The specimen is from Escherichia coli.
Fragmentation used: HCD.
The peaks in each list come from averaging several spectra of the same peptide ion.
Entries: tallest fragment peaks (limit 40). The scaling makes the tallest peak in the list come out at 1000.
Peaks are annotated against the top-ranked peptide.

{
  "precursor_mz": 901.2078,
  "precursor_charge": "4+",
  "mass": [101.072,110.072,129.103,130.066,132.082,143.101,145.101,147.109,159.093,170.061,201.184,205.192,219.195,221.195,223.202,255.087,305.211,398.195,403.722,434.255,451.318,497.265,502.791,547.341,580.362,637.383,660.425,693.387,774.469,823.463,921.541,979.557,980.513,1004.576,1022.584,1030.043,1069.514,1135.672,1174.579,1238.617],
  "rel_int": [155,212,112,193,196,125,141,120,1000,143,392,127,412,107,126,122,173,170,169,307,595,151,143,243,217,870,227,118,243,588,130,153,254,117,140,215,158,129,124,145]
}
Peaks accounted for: 451.318 -> y(1), 580.362 -> y(2), 637.383 -> y(3), 823.463 -> y(4), 979.557 -> y(6), 434.255 -> b(1), 547.341 -> b(2), 660.425 -> b(3), 774.469 -> b(4), 921.541 -> b(5), 1022.584 -> b(6), 1135.672 -> b(7), 980.513 -> b(14)++, 1030.043 -> b(15)++, 1174.579 -> b(17)++, 1238.617 -> b(18)++, 403.722 -> y(4)-NH3++, 1004.576 -> b(6)-H2O, 101.072 -> imm Q, 110.072 -> imm H, 159.093 -> imm W, 305.211 -> tag ion
Ranking:
1) (itraq8)-ELLNFTLLSDEDHQVC(cam)EQFGVWGEK(itraq8) (confident)
PTMs: an iTRAQ 8-plex tag on the N-terminus, carbamidomethylation on C16 and an iTRAQ 8-plex tag on K25; Theoretical neutral mass: 3600.8020 Da; Intensity explained: 68%; Bonds covered: 16 of 24